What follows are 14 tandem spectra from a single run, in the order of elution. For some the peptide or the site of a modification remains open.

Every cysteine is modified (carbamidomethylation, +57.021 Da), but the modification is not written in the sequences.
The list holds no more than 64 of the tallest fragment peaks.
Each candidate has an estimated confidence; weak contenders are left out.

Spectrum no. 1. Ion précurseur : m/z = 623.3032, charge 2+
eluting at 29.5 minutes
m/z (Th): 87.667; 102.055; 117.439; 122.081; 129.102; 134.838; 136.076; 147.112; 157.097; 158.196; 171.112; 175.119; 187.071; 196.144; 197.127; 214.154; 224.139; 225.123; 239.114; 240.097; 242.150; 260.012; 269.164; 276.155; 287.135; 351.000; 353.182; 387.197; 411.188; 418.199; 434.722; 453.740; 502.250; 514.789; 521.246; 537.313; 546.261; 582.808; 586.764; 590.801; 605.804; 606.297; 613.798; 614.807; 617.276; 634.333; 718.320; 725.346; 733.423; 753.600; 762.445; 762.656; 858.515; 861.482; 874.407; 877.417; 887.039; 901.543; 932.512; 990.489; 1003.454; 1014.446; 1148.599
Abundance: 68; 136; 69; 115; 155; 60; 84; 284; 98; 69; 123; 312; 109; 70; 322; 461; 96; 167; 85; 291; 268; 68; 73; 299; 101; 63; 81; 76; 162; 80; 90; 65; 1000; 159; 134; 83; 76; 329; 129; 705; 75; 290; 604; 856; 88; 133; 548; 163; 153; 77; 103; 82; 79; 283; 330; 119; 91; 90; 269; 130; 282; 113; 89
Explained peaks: y4+ 502.250, parent-H2O++ 613.798, y6+ 718.320, a2+ 214.154, y8+ 874.407, y2+ 276.155, y1+ 147.112, y9+ 1003.454, b2+ 242.150, b2-NH3+ 225.123, b7-H2O+ 725.346, b4-NH3+ 411.188, y1-H2O+ 129.102, Imm-E 102.055, b2-H2O+ 224.139, y5+ 617.276, b3-H2O+ 353.182
Possible sequences:
1) QLEGVTDPEEK with an M+1 precursor, probability 99%

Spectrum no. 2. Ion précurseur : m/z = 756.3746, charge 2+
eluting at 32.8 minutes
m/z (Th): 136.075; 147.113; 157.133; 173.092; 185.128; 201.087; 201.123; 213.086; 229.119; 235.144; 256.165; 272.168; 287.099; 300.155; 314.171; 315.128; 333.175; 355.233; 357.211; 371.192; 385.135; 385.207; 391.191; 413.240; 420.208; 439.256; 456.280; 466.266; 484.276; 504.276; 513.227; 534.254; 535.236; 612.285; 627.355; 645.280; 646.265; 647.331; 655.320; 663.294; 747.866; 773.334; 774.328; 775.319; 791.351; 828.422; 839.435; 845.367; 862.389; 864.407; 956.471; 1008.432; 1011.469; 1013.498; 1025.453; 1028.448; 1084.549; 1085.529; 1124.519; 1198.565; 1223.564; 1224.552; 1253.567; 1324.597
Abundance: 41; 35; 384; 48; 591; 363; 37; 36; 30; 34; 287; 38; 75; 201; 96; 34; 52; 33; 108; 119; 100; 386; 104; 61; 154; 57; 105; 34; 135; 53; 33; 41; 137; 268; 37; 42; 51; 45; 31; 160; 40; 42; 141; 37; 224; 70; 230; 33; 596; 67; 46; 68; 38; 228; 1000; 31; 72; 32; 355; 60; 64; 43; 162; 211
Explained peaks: b2+ 185.128, a2+ 157.133, y10+ 1013.498, y3+ 391.191, b3+ 314.171, y11+ 1084.549, y8+ 828.422, y12+ 1198.565, y4+ 504.276, y9+ 956.471, y11-NH3++ 534.254, parent-NH3++ 747.866, internal AEN 315.128, y13-H2O++ 655.320
Possible sequences:
1) IAENAGQN(-nh3)GAVISER, probability 65%
2) IAENAGQ(-nh3)NGAVISER, probability 5%
3) anything else, probability 30%
Too few site-determining ions to place the modification firmly.

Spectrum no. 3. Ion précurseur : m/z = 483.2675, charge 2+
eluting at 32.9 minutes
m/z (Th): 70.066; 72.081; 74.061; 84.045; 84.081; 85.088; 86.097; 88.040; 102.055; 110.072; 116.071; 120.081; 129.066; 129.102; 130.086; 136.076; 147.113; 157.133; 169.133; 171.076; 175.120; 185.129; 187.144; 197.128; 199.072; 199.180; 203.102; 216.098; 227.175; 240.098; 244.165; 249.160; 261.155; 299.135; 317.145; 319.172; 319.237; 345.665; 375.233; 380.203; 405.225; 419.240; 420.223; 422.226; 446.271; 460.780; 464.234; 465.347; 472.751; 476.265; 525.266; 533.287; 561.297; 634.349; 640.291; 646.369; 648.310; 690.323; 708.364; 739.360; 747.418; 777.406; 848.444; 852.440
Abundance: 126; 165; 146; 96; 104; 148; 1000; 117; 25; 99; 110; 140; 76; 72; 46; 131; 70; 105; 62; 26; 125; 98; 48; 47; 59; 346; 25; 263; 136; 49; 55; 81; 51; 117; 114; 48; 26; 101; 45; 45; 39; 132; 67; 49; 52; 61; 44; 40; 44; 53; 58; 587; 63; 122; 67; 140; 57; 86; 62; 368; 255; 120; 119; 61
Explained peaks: Imm-L/I 86.097, y5+ 533.287, b2+ 216.098, y7+ 747.418, Imm-V 72.081, a1+ 74.061, y6+ 646.369, y1+ 175.120, b3-H2O+ 299.135, b3+ 317.145, internal GA 129.066, b2-NH3+ 199.072, y4+ 476.265, y8-H2O++ 422.226, parent-H2O++ 472.751, y3+ 405.225
Possible sequences:
1) TNTIGAVMR with an M+3 precursor, probability 90%

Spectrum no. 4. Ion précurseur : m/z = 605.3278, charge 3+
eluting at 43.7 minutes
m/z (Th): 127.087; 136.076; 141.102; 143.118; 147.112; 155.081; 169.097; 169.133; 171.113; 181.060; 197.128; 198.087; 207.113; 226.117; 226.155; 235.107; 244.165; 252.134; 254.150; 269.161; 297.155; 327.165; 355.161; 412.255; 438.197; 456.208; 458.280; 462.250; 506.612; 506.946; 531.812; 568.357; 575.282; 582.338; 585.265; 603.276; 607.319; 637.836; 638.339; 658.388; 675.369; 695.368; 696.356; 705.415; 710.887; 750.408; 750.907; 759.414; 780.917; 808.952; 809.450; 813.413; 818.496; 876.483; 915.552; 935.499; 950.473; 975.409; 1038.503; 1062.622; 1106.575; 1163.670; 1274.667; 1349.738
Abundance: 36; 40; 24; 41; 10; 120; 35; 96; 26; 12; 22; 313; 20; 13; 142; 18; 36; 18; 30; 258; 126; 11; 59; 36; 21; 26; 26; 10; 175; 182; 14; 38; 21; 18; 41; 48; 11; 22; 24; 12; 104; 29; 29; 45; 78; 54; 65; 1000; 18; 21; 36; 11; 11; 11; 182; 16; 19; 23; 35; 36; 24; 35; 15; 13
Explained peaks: y14++ 759.414, b2+ 198.087, a3+ 269.161, y14+++ 13C 506.946, y8+ 915.552, y14+++ 506.612, y2-H2O+ 226.155, b3+ 297.155, y12++ 675.369, internal PV-CO 169.133, y13++ 710.887, y14-NH3++ 750.907, internal PAGE 355.161, y14-H2O++ 750.408, internal PAGETF 603.276, y6+ 705.415, y5+ 568.357, y4+ 412.255, y15++ 13C 809.450, y9+ 1062.622, y2+ 244.165, y10+ 1163.670, internal PA 169.097, y8++ 458.280, internal PAGET 456.208, internal PA-CO 141.102, y11-NH3++ 638.339, internal PV 197.128, y15++ 808.952, y10++ 582.338, y9++ 531.812, internal PAG 226.117, y12+ 1349.738, y7+ 818.496, y1+ 147.112
Possible sequences:
1) (carb)-GPVPAGETFPIHRPAPK, probability 80%
2) anything else, probability 20%

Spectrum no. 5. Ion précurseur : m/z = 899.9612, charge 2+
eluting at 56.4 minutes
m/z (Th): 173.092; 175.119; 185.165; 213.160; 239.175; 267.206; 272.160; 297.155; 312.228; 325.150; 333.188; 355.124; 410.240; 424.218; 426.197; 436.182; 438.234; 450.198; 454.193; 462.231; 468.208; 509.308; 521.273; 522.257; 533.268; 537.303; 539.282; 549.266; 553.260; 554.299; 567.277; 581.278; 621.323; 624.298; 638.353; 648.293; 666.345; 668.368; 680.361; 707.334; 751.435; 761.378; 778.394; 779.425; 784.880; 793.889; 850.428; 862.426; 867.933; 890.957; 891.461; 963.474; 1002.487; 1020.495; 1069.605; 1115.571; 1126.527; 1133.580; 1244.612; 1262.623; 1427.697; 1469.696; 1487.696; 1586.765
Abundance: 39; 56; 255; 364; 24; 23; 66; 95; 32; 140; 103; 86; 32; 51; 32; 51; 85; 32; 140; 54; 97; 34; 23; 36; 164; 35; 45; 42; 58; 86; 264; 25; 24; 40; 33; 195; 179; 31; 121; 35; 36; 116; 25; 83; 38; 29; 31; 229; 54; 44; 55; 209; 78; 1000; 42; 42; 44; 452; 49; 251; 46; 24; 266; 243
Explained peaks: y10+ 1020.495, y11+ 1133.580, b2+ 213.160, y15+ 1487.696, a2+ 185.165, y12+ 1262.623, y16+ 1586.765, y8+ 862.426, y9+ 963.474, y6+ 648.293, b7+ 666.345, y5+ 533.268, internal VN(-nh3)GA 325.150, y7+ 761.378, y3+ 333.188, internal N(-nh3)GAE 355.124, b8+ 779.425, y10-H2O+ 1002.487, internal LGT 272.160, y1+ 175.119, parent-H2O++ 13C 891.461, y4+ 462.231, y12-H2O+ 1244.612, parent-H2O++ 890.957, y11-H2O+ 1115.571, y16-H2O++ 784.880, a8+ 751.435, b6+ 537.303, a6+ 509.308, a7+ 638.353, b3+ 312.228, y17++ 850.428, y16++ 793.889, y15-H2O+ 1469.696
Possible sequences:
1) VLVN(-nh3)GAELGTTIDAESAR, probability 70%
2) anything else, probability 30%

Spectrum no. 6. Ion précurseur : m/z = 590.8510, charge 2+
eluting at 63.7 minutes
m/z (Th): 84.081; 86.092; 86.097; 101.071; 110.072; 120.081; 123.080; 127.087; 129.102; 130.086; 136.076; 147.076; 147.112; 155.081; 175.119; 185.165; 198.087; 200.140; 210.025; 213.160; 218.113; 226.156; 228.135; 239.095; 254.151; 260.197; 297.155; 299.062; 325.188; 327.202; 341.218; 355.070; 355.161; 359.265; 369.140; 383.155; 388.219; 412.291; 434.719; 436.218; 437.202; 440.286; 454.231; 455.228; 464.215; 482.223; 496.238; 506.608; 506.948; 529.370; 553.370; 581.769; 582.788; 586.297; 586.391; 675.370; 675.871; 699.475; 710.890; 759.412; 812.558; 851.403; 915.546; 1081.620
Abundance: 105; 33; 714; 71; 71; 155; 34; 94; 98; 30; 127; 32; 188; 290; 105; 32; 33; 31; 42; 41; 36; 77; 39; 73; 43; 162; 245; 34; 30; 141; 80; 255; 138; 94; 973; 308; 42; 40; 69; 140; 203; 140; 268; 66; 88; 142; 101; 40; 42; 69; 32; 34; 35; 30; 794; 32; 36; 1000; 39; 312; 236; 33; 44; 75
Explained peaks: y7+ 699.475, b4+ 369.140, y6+ 586.391, Imm-L/I 86.097, internal D(-h2o)GDI 383.155, a5+ 454.231, y8+ 812.558, y1+ 147.112, y2+ 260.197, b5+ 482.223, internal GGIV 327.202, Imm-K-NH3 84.081, y1-H2O+ 129.102, y3+ 359.265, b5-H2O+ 464.215, internal ILGG 341.218, y11+ 1081.620, y5+ 529.370, internal IV 213.160, internal LGG 228.135, internal IV-CO 185.165, y1-NH3+ 130.086
Possible sequences:
1) VD(-h2o)GDILGGIVIK, probability 45%
2) VDGD(-h2o)ILGGIVIK, probability 45%
Too few site-determining ions to place the modification firmly.

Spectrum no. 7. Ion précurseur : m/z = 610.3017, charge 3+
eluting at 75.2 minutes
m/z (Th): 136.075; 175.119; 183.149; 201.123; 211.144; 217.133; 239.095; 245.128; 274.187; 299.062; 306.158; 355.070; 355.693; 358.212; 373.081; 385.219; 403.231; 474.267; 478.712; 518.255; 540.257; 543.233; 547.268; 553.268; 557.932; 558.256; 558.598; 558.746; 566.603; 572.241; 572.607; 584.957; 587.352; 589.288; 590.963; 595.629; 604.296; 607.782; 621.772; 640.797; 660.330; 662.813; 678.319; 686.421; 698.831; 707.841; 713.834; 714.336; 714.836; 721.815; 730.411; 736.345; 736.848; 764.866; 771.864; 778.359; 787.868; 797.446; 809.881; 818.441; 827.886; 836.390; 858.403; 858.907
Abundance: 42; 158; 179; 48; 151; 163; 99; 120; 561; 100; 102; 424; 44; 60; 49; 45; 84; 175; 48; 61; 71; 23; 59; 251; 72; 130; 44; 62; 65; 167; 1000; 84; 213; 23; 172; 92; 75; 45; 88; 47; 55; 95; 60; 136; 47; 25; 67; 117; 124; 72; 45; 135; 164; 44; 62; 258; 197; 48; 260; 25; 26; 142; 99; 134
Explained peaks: y16+++ 572.607, y2+ 274.187, y15++ 809.881, y5+ 587.352, a2+ 183.149, y4+ 474.267, y14++ 13C 736.848, y1+ 175.119, b2+ 211.144, y7-NH3+ 836.390, y6+ 686.421, y14++ 736.345, y16++ 13C 858.907, y16++ 858.403, y13++ 662.813, y3+ 403.231, parent-H2O+++ 604.296, y15+++ 540.257, b3+ 358.212, y3-H2O+ 385.219
Possible sequences:
1) LPFFGGATANEVLAEVR and a calcium ion in place of two protons (+37.947 Da), position not fixed by the fragments, probability 90%

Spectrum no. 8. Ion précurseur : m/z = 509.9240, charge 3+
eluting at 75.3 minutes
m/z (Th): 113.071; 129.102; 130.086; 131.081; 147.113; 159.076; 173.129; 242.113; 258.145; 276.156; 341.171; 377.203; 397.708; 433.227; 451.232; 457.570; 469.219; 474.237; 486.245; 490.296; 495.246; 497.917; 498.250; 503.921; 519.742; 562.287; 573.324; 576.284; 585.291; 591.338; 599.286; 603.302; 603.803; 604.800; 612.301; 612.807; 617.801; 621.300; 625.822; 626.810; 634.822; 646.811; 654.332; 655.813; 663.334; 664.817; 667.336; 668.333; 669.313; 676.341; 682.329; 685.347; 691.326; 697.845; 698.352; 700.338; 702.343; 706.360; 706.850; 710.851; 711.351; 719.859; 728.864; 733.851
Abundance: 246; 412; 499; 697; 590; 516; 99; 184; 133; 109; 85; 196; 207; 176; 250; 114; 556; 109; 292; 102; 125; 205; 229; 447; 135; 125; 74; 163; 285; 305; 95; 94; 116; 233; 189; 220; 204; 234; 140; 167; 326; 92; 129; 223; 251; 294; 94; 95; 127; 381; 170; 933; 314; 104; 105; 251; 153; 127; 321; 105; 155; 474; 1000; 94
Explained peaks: y13++ 728.864, y12++ 685.347, a2+ 131.081, y1+ 147.113, b2+ 159.076, y1-NH3+ 130.086, y13-H2O++ 719.859, parent-H2O+++ 503.921, y1-H2O+ 129.102, y12-H2O++ 676.341, y11++ 634.822, y5+ 591.338, y13+++ 486.245, y10++ 585.291, y3+ 377.203, b3-H2O+ 242.113, y10-H2O++ 576.284, y11-H2O++ 625.822, y2-H2O+ 258.145, y2+ 276.156, y5-H2O+ 573.324
Possible sequences:
1) ASTVAQIIDTLTEK and a calcium ion in place of two protons (+37.947 Da), position not fixed by the fragments, probability 90%

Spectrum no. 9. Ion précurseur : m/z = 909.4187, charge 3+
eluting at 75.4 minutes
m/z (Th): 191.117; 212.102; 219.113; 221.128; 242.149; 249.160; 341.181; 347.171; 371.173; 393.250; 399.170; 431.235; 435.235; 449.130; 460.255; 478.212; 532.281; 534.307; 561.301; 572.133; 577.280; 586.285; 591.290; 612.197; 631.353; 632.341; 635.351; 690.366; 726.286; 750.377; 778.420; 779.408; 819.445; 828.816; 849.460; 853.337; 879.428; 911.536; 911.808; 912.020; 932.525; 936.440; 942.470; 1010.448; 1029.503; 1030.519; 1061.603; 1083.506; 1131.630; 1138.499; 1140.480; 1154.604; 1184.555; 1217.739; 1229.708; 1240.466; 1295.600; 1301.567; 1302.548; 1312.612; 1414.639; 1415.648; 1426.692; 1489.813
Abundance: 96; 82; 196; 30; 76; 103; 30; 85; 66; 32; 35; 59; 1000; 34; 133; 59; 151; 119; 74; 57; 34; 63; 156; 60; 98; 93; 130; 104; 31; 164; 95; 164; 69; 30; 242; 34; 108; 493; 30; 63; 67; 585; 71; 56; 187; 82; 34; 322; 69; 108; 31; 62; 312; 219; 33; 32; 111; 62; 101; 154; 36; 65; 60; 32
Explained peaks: y3+ 435.235, y8+ 936.440, y9+ 1083.506, y10+ 1184.555, b2+ 219.113, y6+ 750.377, b6+ 591.290, y11+ 1312.612, b5+ 460.255, y5+ 635.351, y4+ 534.307, y11-NH3+ 1295.600, b11+ 1138.499, y7+ 879.428, b7+ 690.366, a2+ 191.117, internal LQ 242.149, b12+ 1301.567, y17-NH3++ 1010.448, b13+ 1414.639, internal N(deam)GM(ox)E 449.130
Possible sequences:
1) AFIGAMVN(deam)GM(ox)EYLQTFGEDTVPYR, probability 95%

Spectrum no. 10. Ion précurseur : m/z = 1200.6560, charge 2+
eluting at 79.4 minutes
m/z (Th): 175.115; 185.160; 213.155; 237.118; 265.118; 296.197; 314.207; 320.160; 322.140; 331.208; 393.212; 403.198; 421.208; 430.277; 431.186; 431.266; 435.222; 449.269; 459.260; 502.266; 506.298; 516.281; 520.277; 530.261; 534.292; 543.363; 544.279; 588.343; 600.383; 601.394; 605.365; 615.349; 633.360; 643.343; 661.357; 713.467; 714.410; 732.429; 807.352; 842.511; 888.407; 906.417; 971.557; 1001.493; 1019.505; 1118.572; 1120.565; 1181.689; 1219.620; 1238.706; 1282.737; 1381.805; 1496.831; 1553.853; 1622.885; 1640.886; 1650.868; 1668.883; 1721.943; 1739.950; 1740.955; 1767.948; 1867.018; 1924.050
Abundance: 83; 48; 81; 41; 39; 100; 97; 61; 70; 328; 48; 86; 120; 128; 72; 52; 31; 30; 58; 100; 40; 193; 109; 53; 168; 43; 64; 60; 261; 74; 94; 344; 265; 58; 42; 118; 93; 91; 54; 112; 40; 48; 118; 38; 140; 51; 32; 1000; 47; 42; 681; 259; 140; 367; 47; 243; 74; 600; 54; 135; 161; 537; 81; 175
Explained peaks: y11+ 1181.689, y12+ 1282.737, y16+ 1668.883, y17+ 1767.948, y15+ 1553.853, b6-H2O+ 615.349, y3+ 331.208, b6+ 633.360, y6+ 600.383, y13+ 1381.805, b5-H2O+ 516.281, y19+ 1924.050, b5+ 534.292, b10+ 1019.505, y14+ 1496.831, y4+ 430.277, internal VTYG 421.208, y7+ 713.467, y9+ 971.557, y8+ 842.511, b3-H2O+ 296.197, b3+ 314.207, a6+ 605.365, b7+ 732.429, y18+ 1867.018, y16-H2O+ 1650.868, internal TYG 322.140, internal YGV 320.160, b4-H2O+ 459.260, b11+ 1118.572, b12+ 1219.620, y5+ 543.363, a5+ 506.298, internal TY 265.118, b10-H2O+ 1001.493
Possible sequences:
1) LVTYGVVS(fo)GDVTPIEEIGLVGVR, probability 90%

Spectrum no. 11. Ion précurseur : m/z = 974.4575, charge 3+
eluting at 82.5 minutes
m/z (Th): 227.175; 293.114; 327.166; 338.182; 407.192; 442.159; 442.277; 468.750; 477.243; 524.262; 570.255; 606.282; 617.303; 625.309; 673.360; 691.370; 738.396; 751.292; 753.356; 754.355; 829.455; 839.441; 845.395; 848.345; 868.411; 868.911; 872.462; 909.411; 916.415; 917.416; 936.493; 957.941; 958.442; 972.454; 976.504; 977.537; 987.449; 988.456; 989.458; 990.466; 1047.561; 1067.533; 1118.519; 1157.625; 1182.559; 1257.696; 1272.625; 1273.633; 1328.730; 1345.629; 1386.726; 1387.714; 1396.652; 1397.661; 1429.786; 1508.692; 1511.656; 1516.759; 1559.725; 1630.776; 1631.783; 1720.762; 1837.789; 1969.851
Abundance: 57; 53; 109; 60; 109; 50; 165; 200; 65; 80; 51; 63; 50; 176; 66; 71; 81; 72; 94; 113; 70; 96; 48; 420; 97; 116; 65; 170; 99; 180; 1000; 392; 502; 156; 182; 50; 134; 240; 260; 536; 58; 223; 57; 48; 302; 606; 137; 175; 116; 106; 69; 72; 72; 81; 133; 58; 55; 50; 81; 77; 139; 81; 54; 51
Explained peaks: y7+ 936.493, y15++ 13C 958.442, y15++ 957.941, y9+ 1182.559, b10-H2O+ 13C 989.458, b10-H2O+ 988.456, y8+ 1067.533, y7++ 468.750, y4+ 625.309, y14++ 909.411, b4+ 327.166, internal PPPD 407.192, y10+ 1345.629, y6+ 839.441, y13+ 1720.762, y5+ 738.396, y3+ 524.262, internal PPDYYD 751.292, y2+ 338.182, y11+ 1508.692, internal PPPDY 570.255, internal DYY 442.159
Possible sequences:
1) GAPTP(ox)FGNFTPPPDYYDMPTITWYR with an M+1 precursor, probability 65%
2) GAPTPFGNFTP(ox)PPDYYDMPTITWYR with an M+1 precursor, probability 10%
3) GAPTPFGNFTPP(ox)PDYYDMPTITWYR with an M+1 precursor, probability 5%
4) anything else, probability 20%
Too few site-determining ions to place the modification firmly.

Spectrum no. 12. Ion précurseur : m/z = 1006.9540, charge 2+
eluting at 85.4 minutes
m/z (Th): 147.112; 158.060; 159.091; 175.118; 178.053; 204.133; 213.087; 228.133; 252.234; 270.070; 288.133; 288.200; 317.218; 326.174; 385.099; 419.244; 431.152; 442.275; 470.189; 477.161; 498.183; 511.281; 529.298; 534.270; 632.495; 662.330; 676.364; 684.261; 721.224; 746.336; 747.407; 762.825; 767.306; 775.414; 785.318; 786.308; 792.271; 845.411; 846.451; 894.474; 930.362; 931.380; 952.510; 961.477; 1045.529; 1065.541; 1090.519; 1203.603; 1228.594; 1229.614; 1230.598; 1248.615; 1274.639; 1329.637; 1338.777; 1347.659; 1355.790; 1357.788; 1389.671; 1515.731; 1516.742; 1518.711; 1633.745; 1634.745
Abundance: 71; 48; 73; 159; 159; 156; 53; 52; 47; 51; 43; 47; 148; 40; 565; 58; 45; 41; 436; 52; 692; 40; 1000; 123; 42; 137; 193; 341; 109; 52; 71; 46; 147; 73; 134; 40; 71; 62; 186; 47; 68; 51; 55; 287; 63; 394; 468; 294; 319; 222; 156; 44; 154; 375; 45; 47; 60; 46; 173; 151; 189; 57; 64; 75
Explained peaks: y5+ 529.298, b5+ 498.183, b4+ 385.099, a5+ 470.189, y11+ 1065.541, y13+ 1329.637, b6+ 684.261, y12+ 1228.594, y6+ 676.364, y14+ 13C 1516.742, y2+ 204.133, y14+ 1515.731, y3+ 317.218, b7-H2O+ 767.306, b7+ 785.318, Imm-W 159.091, y1+ 147.112, y7+ 747.407, b8-H2O+ 930.362, internal PD 213.087, b3+ 270.070, y8+ 894.474, internal WT 288.133, y5-H2O+ 511.281, internal PDL 326.174
Possible sequences:
1) DN(-nh3)GDIWTYGGGFAFPDLGK, probability 70%
2) anything else, probability 30%

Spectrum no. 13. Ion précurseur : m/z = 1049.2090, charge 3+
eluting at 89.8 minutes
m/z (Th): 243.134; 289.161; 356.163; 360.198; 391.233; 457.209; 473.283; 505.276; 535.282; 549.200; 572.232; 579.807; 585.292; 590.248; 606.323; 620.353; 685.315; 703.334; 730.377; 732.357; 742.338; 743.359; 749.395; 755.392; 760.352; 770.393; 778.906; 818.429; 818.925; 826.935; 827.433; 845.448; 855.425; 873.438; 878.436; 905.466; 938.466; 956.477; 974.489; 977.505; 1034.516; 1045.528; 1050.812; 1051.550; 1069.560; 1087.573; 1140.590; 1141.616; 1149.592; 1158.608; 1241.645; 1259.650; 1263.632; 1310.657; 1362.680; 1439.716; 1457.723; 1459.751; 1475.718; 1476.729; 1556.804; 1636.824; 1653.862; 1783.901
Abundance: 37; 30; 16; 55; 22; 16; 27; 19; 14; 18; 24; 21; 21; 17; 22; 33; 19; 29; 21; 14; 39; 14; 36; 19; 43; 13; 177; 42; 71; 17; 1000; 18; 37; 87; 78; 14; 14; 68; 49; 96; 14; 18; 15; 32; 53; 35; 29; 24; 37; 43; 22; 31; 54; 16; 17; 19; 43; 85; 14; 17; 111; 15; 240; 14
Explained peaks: y14++ 778.906, y14+ 1556.804, y8+ 977.505, b8+ 873.438, y13+ 1459.751, y7+ 878.436, b9-H2O+ 956.477, y3+ 360.198, y11+ 1263.632, b10-H2O+ 1069.560, b9+ 974.489, b11+ 1158.608, b14-H2O+ 1457.723, b7+ 760.352, b7-H2O+ 742.338, b2+ 243.134, y10+ 1149.592, b8-H2O+ 855.425, y6+ 749.395, b10+ 1087.573, y5+ 620.353, b12+ 1259.650, y2+ 289.161, b11-H2O+ 1140.590, b6+ 703.334, y4+ 473.283, b5-H2O+ 572.232, b12-H2O+ 1241.645, y13++ 730.377, b6-H2O+ 685.315, a8+ 845.448, b5+ 590.248, b14+ 13C 1476.729, b4-H2O+ 457.209, b3-H2O+ 356.163, b14+ 1475.718, a7+ 732.357, y14-NH3++ 770.393
Possible sequences:
1) ELMTDLGITLATSEP(ox)PPVNTAVEEFIANR with an M+1 precursor, probability 90%

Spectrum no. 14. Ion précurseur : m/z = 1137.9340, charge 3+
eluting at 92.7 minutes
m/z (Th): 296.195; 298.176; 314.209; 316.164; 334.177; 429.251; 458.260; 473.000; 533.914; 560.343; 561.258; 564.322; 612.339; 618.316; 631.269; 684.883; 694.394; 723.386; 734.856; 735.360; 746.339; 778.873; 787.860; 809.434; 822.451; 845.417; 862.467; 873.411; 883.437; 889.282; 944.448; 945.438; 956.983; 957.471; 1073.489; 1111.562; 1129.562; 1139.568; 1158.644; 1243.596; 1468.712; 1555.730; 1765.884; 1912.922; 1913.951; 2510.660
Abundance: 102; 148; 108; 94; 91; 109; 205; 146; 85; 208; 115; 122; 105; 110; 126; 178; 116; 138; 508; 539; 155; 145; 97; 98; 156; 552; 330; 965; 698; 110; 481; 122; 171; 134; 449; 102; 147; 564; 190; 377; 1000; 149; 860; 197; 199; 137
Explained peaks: y13+ 1468.712, y7+ 873.411, y16+ 1765.884, y16++ 883.437, y13++ 13C 735.360, y13++ 734.856, y8+ 944.448, y9+ 1073.489, y11+ 1243.596, b8+ 862.467, b5+ 560.343, y17+ 1912.922, y17++ 956.983, y14+ 1555.730, internal PLS 298.176, y4+ 564.322, b4-H2O+ 429.251, internal SLI 314.209, internal PVV 296.195, b3-H2O+ 316.164, b3+ 334.177
Possible sequences:
1) FVSLISSQPVVQTLFPLSPQGLEAPD(-h2o)DEIFR, probability 20%
2) FVSLISSQPVVQTLFPLSPQGLEAPDD(-h2o)EIFR, probability 20%
3) anything else, probability 60%
Too few site-determining ions to place the modification firmly.

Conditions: Taxonomy: Synechocystis sp. PCC 6803 substr. GT-S. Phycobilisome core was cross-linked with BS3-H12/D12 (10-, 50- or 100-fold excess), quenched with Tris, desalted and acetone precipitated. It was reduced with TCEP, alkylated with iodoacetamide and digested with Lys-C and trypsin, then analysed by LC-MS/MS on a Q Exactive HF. The sample: treatment: BS3 chemical cross-linking. Digestion of the proteins employed trypsin. Spectrometer: Q Exactive HF.